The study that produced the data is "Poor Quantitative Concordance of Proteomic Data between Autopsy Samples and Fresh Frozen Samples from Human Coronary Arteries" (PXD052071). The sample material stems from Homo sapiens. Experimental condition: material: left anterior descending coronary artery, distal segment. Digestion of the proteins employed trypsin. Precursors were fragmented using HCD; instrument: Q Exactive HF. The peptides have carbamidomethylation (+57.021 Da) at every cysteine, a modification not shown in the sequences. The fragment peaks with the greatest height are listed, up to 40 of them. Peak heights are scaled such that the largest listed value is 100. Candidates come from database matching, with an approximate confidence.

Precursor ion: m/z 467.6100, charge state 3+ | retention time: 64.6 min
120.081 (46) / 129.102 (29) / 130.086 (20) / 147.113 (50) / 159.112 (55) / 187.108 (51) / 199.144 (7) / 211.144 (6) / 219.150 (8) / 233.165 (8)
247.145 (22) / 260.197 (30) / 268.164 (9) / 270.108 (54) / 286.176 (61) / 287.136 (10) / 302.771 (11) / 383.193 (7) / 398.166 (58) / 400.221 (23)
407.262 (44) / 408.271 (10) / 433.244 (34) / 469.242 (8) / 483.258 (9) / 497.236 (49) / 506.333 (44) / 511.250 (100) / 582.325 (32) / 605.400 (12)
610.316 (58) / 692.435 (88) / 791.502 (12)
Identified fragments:
imm. F: 120.081
y1-H2O: 129.102
y1-NH3: 130.086
y1: 147.113
int VS-CO: 159.112
int VS: 187.108
int VV: 199.144
b2: 211.144
int VF-CO: 219.150
int VF: 247.145
y2: 260.197
b3: 268.164
int PGD: 270.108
int VVS: 286.176
b4: 383.193
int PGDQ: 398.166
y3: 407.262
int SVVF: 433.244
a5: 483.258
int PGDQV: 497.236
y4: 506.333
b5: 511.250
a6: 582.325
y5: 605.400
b6: 610.316
y6: 692.435
y7: 791.502
Leading candidate: IPGDQVVSVVFIK
Est. probability: 99%
Alternative assignments: nothing close
Modified residues: none; Elemental formula: C66H109N15O18; Precursor error: +0.5 ppm; Share of listed intensity explained: 93%; Bonds covered: 11 of 12; Organism: Homo sapiens; Neutral mass: 1399.808 Da; Residues the ladder does not order: I1-P2